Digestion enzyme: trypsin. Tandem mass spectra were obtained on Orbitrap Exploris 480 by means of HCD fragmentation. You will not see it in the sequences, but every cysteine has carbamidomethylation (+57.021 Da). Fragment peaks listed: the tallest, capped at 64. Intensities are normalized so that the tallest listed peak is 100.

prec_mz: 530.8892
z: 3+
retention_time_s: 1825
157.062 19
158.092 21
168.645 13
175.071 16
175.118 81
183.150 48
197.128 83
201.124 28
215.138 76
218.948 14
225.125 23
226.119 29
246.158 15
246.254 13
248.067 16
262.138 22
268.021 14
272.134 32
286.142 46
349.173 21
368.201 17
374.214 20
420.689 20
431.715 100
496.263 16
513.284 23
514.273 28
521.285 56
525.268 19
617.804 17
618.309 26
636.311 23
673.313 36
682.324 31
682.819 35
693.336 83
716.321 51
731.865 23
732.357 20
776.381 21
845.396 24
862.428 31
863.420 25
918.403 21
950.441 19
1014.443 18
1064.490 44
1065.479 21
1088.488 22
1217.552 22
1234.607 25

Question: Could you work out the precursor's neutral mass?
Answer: 1589.646 Da, where the mass equals 3 times (m/z − 1.00728).

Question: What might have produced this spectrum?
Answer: EISSCSSM[Oxidation]GDFQAR
Posterior probability: 0.99
Runners-up: none

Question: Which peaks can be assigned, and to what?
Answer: 175.12 -> y1, 246.16 -> y2, 374.21 -> y3, 521.29 -> y4, 636.31 -> y5, 693.34 -> y6, 420.69 -> y7++, 1014.44 -> y9, 158.09 -> y1-NH3, 618.31 -> y5-H2O, 950.44 -> y9-CH4SO, 225.13 -> b2-H2O, 215.14 -> a2

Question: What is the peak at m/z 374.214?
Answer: m/z 374.214 corresponds to y3, i.e. the last 3 residues (QAR), charge 1+.

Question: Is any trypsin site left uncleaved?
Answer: The peptide contains none.